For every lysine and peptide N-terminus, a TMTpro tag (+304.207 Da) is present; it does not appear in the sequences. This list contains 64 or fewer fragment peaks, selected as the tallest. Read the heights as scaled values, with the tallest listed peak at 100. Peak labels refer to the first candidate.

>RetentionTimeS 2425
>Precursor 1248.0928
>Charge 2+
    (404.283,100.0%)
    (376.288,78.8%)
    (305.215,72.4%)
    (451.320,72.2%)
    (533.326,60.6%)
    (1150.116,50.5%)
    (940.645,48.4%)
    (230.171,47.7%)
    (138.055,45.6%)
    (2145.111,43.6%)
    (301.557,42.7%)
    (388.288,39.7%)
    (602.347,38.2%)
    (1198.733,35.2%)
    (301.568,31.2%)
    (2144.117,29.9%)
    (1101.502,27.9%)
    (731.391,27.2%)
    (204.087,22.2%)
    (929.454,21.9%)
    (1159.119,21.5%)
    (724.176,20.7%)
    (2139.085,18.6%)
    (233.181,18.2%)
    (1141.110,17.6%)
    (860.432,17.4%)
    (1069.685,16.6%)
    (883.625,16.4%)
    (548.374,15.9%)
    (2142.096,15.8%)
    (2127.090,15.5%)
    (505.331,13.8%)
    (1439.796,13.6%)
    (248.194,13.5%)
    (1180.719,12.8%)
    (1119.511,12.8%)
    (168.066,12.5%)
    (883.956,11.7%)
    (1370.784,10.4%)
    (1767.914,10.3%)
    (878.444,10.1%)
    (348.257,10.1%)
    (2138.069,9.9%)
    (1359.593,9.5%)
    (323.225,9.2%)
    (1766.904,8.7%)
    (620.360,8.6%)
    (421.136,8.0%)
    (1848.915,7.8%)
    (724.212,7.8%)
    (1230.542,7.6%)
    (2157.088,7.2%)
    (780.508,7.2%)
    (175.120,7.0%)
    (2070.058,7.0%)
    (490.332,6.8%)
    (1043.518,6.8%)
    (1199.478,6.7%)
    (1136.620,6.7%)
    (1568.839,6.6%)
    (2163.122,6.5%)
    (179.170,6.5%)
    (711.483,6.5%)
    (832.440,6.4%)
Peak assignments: y_1 +K (451.320); y_2 +K (883.625); y_3 +G (940.645); y_4 +E (1069.685); y_5 +E (1198.733); y_7 +GD (1370.784); b_1 +V (404.283); b_2 +E (533.326); y_5-H2O (1180.719); y_8-H3PO4 (1439.796); y_9-H3PO4 (1568.839); b_3-H3PO4 (602.347); b_4-H3PO4 (731.391); b_5-H3PO4 (860.432); b_8-H3PO4 (1199.478); a_1 (376.288); a_2 (505.331); int. GK (490.332); tag ion (305.215)
Peptide matches:
  VES(ph)EES(ph)GDEEGKK (confident)
Chemical formula: C80[13C]21H168N18[15N]6O43P2; Calculated monoisotopic mass: 2494.1699 Da; Error: +0.5 ppm; Explained intensity: 46%; Backbone bonds with an ion: 8 of 12; Organism: Mus musculus; Order taken from the database: S3-S6, G7-D8

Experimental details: Source organism: Mus musculus. Sample details: material: brain. The protease used was trypsin. The mass spectrometer used was Q Exactive HF, with HCD as the fragmentation method.